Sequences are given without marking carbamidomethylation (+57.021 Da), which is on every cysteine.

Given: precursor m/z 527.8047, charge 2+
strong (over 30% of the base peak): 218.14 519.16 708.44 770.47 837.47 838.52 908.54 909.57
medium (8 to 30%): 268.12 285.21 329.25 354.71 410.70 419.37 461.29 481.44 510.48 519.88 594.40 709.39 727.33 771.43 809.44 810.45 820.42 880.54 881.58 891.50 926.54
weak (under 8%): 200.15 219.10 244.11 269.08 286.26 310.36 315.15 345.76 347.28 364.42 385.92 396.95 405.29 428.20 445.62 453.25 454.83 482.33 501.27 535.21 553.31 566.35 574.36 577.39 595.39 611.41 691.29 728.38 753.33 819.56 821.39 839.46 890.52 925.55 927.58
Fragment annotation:
218.14,y2 +AK
347.28,y3 +E
461.29,y4 +N
574.36,y5 +I
770.47,y7 +PV
926.54,y8 +R
285.21,b2 +QR
481.44,b4 +PV
594.40,b5 +I
708.44,b6 +N
354.71,b6(2+)
837.47,b7 +E
419.37,b7(2+)
908.54,b8 +A
200.15,y2-H2O
329.25,y3-H2O
268.12,b2-NH3
577.39,b5-NH3
819.56,b7-H2O
820.42,b7-NH3
890.52,b8-H2O
891.50,b8-NH3
809.44,a7
880.54,a8
519.16,prec-H2O(2+)
482.33,b4 isotope
595.39,b5 isotope
709.39,b6 isotope
771.43,y7 isotope
821.39,b7-NH3 isotope
838.52,b7 isotope
909.57,b8 isotope
927.58,y8 isotope
Call: QRPVINEAK - 99%
Mods: none
Formula: C45H79N15O14
Theoretical neutral mass: 1053.5931 Da
Matched intensity: 79%
Backbone bonds with an ion: 7 of 8
Observed mass: 1053.595 Da

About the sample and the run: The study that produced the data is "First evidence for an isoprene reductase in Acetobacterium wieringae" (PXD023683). Experimental condition: organism: enrichment culture (Acetobacterium wieringae and Comamonas sp.); material: cells; medium: H2/bicarbonate minimal medium; treatment: isoprene; time: 10 days. The protein sample was treated with trypsin for digestion. The peptide ions were fragmented by HCD; the mass spectrometer was Orbitrap Fusion Lumos. Fragment masses are of low resolution, good to about 0.5 m/z.